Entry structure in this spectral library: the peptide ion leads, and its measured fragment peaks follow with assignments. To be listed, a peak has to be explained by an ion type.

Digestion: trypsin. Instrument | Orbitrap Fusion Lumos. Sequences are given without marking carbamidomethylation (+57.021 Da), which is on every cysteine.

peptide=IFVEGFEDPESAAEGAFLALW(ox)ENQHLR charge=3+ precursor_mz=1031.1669
- 175.119 | 15 = y1
- 227.103 | 11 = internal PE
- 229.119 | 6 = internal VE
- 233.165 | 29 = a2
- 261.160 | 34 = b2
- 288.203 | 18 = y2
- 314.134 | 7 = internal PES
- 334.140 | 5 = internal EGF
- 360.230 | 5 = b3
- 425.263 | 7 = y3
- 585.253 | 5 = internal PESAAE
- 667.363 | 16 = y5
- 796.405 | 14 = y6
- 937.434 | 12 = b8
- 980.470 | 100 = y7-H2O
- 998.481 | 31 = y7
- 1111.563 | 29 = y8
- 1165.571 | 5 = y9-NH3
- 1182.602 | 43 = y9
- 1295.686 | 25 = y10
- 1303.585 | 7 = b12-H2O
- 1442.754 | 31 = y11
- 1513.788 | 8 = y12
- 1553.790 | 5 = y13-NH3
- 1570.811 | 15 = y13
- 1699.865 | 8 = y14
- 1770.890 | 17 = y15
- 1841.927 | 10 = y16
- 1928.967 | 9 = y17
- 2155.057 | 6 = y19
How sure: 0.90